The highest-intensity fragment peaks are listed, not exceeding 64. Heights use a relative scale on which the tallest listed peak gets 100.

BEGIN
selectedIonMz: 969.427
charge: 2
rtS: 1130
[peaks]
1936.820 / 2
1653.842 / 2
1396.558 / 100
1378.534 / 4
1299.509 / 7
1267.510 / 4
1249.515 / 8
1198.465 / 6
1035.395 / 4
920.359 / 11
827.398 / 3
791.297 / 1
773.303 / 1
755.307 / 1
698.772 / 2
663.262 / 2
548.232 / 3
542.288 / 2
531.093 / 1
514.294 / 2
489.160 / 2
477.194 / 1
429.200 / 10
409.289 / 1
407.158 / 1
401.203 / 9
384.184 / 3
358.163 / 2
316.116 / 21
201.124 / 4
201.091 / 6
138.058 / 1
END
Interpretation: AEDILPTYDQEDREDE
Match probability: 0.99
Other possibilities: nothing close
Modified residues: none | Formula: C80H120N20O36 | Calculated mass: 1936.8174 Da | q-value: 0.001 | Organism: Homo sapiens | Neutral mass: 1936.839 Da
Ion assignments:
548.232,y4
663.262,y5
920.359,y7
1035.395,y8
1198.465,y9
1299.509,y10
1396.558,y11
698.772,y11²⁺
755.307,y12²⁺
201.091,b2
316.116,b3
429.200,b4
542.288,b5
1378.534,y11-H2O
401.203,a4
514.294,a5
358.163,int. EDI
407.158,int. YDQ
477.194,int. PTYD

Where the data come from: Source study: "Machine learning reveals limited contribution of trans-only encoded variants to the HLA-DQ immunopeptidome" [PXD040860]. The sample was prepared from Homo sapiens. Sample details: run type: fraction series; strain: IHW09063; material: HLA-homozygous B lymphoblastoid cells; medium: RPMI with 15% fetal bovine serum and sodium pyruvate; extract: HLA-DQ-bound peptides (SPVL3 antibody affinity eluate); fraction: RP-HPLC fraction 19. The spectra come from peptides that were not subjected to protease digestion. Spectra from TripleTOF 5600.